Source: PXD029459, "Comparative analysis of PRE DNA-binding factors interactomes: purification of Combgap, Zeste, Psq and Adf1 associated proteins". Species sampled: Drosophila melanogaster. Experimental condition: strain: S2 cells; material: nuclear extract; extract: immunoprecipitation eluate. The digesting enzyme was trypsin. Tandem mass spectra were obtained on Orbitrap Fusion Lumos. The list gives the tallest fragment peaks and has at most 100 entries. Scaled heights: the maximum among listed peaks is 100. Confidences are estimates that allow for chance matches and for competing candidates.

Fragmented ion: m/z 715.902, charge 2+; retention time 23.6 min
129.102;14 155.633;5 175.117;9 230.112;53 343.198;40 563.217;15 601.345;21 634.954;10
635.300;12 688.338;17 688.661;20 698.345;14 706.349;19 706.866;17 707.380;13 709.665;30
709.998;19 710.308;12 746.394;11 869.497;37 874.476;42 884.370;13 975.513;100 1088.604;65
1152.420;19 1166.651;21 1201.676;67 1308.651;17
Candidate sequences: {"TQLLTQNSELKR": "probable"}
Calculated mass: 1429.7889 Da; Backbone bonds with an ion: 5 of 11; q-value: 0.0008; Taxon: Drosophila melanogaster; Neutral mass: 1429.789 Da
Peak annotations: y1 at 175.117; b2 at 230.112; b3 at 343.198; y10^2+ at 601.345; prec-NH3^2+ at 707.380; y7 at 874.476; y8 at 975.513; y9 at 1088.604; y10 at 1201.676